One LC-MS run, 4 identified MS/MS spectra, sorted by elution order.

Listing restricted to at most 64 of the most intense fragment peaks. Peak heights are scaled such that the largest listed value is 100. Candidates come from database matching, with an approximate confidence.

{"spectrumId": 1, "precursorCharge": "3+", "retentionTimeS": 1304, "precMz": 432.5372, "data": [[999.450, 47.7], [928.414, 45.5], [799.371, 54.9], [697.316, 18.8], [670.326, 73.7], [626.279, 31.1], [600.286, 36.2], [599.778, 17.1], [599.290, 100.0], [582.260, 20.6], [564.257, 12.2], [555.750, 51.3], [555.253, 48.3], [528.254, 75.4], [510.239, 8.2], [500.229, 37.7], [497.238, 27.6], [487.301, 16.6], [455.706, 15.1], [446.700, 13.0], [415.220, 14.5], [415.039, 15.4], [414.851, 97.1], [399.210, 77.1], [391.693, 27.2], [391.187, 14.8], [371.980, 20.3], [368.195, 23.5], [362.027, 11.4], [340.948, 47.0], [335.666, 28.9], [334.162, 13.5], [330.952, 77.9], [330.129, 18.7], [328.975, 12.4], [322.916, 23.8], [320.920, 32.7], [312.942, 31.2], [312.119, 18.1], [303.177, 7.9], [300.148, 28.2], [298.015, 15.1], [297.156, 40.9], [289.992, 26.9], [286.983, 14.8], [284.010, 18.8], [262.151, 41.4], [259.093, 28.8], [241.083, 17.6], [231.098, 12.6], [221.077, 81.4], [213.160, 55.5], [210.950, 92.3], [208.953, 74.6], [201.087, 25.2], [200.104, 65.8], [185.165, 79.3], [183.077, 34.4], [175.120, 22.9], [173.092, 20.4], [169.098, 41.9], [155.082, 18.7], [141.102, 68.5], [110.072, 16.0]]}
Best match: PAQAEEAAEHSR, confident
What each peak is: 175.120 (y1 +R), 262.151 (y2 +S), 399.210 (y3 +H), 528.254 (y4 +E), 599.290 (y5 +A), 300.148 (y5^2), 670.326 (y6 +A), 335.666 (y6^2), 799.371 (y7 +E), 928.414 (y8 +E), 999.450 (y9 +A), 500.229 (y9^2), 564.257 (y10^2 +Q), 599.778 (y11^2 +A), 169.098 (b2 +PA), 297.156 (b3 +Q), 368.195 (b4 +A), 497.238 (b5 +E), 626.279 (b6 +E), 697.316 (b7 +A), 510.239 (y4-H2O), 582.260 (y5-NH3), 391.187 (y7-H2O^2), 455.706 (y8-H2O^2), 555.253 (y10-H2O^2), 555.750 (y10-NH3^2), 141.102 (a2), 173.092 (int AE-CO), 183.077 (int AE-H2O), 200.104 (int AQ), 201.087 (int AE), 231.098 (int EE-CO), 241.083 (int EE-H2O), 259.093 (int EE), 312.119 (int AEE-H2O), 330.129 (int AEE), 110.072 (immonium H)

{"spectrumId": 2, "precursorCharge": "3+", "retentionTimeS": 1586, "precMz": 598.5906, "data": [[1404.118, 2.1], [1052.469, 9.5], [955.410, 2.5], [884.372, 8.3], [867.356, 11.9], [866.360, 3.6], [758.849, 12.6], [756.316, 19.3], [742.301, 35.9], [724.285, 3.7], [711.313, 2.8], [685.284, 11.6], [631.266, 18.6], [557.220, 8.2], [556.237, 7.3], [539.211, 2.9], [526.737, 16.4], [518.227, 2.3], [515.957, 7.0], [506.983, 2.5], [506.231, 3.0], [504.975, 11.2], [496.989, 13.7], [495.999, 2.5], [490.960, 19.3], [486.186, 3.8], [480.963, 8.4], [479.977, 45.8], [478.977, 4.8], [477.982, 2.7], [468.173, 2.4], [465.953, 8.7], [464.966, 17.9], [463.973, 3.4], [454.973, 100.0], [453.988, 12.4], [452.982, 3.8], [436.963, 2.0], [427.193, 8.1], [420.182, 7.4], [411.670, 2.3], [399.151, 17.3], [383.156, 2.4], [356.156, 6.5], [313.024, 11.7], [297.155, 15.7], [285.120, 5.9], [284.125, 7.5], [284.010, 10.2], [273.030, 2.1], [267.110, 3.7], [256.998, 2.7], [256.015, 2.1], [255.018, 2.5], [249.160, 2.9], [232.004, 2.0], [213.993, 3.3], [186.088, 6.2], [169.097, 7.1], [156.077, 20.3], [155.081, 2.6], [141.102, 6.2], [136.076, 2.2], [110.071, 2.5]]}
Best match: PGEDSAGQPAQAEEAAEH, confident
What each peak is: 156.077 (y1 +H), 285.120 (y2 +E), 356.156 (y3 +A), 427.193 (y4 +A), 556.237 (y5 +E), 685.284 (y6 +E), 756.316 (y7 +A), 884.372 (y8 +Q), 955.410 (y9 +A), 1052.469 (y10 +P), 526.737 (y10^2), 155.081 (b2 +PG), 284.125 (b3 +E), 399.151 (b4 +D), 486.186 (b5 +S), 557.220 (b6 +A), 742.301 (b8 +GQ), 267.110 (y2-H2O), 866.360 (y8-H2O), 867.356 (y8-NH3), 518.227 (y10-NH3^2), 468.173 (b5-H2O), 539.211 (b6-H2O), 724.285 (b8-H2O), 297.155 (int QPA), 110.071 (immonium H)

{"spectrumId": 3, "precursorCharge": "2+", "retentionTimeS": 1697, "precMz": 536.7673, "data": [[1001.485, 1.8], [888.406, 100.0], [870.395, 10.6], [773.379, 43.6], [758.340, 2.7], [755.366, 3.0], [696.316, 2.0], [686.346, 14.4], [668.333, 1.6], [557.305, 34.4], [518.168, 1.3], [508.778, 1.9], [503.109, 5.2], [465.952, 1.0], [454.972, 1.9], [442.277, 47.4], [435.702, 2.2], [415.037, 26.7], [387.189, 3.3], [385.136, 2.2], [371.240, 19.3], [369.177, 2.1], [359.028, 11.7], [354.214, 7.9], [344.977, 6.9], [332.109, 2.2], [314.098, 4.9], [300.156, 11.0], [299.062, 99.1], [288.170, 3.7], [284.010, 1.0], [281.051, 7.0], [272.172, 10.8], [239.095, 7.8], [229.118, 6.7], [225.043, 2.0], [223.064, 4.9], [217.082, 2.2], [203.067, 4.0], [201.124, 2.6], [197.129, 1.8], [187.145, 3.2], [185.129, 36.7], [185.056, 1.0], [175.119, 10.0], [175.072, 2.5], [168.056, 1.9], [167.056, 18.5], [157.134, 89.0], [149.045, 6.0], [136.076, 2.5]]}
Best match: ALDSEDAPVR, confident
What each peak is: 175.119 (y1 +R), 371.240 (y3 +PV), 442.277 (y4 +A), 557.305 (y5 +D), 686.346 (y6 +E), 773.379 (y7 +S), 888.406 (y8 +D), 1001.485 (y9 +L), 185.129 (b2 +AL), 300.156 (b3 +D), 387.189 (b4 +S), 354.214 (y3-NH3), 668.333 (y6-H2O), 755.366 (y7-H2O), 870.395 (y8-H2O), 435.702 (y8-H2O^2), 369.177 (b4-H2O), 157.134 (a2), 175.072 (int DS-CO), 185.056 (int DS-H2O), 197.129 (int PV), 201.124 (int LD-CO), 203.067 (int DS), 217.082 (int SE), 229.118 (int LD), 314.098 (int DSE-H2O), 332.109 (int DSE)

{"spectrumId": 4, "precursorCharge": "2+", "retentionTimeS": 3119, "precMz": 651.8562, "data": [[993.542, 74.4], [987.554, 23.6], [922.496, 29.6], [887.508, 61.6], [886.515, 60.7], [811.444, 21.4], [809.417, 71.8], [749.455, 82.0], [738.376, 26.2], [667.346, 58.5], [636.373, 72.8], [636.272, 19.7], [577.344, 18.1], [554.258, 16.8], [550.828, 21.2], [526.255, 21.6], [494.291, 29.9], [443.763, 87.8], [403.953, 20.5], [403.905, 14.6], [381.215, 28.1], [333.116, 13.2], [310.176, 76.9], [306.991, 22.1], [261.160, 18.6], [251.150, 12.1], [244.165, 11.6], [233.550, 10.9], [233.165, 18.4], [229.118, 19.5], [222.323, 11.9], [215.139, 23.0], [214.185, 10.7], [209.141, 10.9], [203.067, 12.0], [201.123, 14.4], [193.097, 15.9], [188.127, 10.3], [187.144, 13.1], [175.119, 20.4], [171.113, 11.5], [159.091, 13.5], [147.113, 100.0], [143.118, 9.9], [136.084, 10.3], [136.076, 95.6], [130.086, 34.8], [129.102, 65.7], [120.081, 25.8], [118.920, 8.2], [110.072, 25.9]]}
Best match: SDLTHLAALAYK, confident
What each peak is: 147.113 (y1 +K), 310.176 (y2 +Y), 381.215 (y3 +A), 494.291 (y4 +L), 636.373 (y6 +AA), 749.455 (y7 +L), 886.515 (y8 +H), 443.763 (y8^2), 987.554 (y9 +T), 550.828 (y10^2 +L), 203.067 (b2 +SD), 554.258 (b5 +LTH), 667.346 (b6 +L), 738.376 (b7 +A), 809.417 (b8 +A), 922.496 (b9 +L), 993.542 (b10 +A), 129.102 (y1-H2O), 130.086 (y1-NH3), 187.144 (int LT-CO), 201.123 (int DL-CO), 215.139 (int LT), 229.118 (int DL), 251.150 (int HL), 110.072 (immonium H), 136.076 (immonium Y)

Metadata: Organism: Homo sapiens. Fragmentation method: HCD.